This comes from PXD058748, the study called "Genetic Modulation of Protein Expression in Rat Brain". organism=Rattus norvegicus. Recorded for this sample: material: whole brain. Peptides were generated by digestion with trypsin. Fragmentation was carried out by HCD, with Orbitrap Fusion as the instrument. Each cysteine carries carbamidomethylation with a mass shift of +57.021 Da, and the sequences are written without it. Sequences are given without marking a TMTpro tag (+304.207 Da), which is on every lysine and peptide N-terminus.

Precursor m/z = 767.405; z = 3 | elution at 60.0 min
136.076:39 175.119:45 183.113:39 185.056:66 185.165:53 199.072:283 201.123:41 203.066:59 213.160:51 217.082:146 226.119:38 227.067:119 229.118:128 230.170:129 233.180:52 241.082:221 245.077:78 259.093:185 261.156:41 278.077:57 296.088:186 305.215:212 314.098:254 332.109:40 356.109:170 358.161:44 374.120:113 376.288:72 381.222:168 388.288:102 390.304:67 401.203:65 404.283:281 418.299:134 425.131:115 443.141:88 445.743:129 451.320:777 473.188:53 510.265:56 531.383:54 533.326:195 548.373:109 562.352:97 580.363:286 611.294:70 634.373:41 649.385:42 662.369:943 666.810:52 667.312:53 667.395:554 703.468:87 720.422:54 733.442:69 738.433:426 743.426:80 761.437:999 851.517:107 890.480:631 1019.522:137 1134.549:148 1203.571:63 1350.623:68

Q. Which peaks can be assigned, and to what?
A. 185.056 -> DS-H2O internal, 185.165 -> VL-CO internal, 199.072 -> SE-H2O internal, 201.123 -> EV-CO internal, 203.066 -> DS internal, 213.160 -> VL internal, 217.082 -> SE internal, 227.067 -> ED-H2O internal, 229.118 -> EV internal, 241.082 -> EE-H2O internal, 245.077 -> ED internal, 259.093 -> EE internal, 305.215 -> whole tag, 314.098 -> EDS-H2O internal, 332.109 -> EDS internal, 356.109 -> EED-H2O internal, 358.161 -> EEV internal, 374.120 -> EED internal, 376.288 -> a1, 401.203 -> LASE internal, 404.283 -> b1, 451.320 -> y1, 473.188 -> VEED internal, 533.326 -> b2, 562.352 -> y2-H2O, 580.363 -> y2, 634.373 -> a3, 649.385 -> y3-H2O, 662.369 -> b3, 667.395 -> y3, 720.422 -> y4-H2O, 733.442 -> a4, 738.433 -> y4, 743.426 -> b4-H2O, 761.437 -> b4, 851.517 -> y5, 890.480 -> b5, 1019.522 -> b6, 1134.549 -> b7, 1203.571 -> b8-H2O, 1350.623 -> b9

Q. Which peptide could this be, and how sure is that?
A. VEEVEEDSEVLASEK
Match confidence: 99%
Close rivals: n/a

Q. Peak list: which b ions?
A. b1, b2, b3, b4, b5, b6, b7 and b9.

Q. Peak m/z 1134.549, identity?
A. Peak at m/z 1134.549, assigned b7: the first 7 residues (VEEVEED), charge 1+.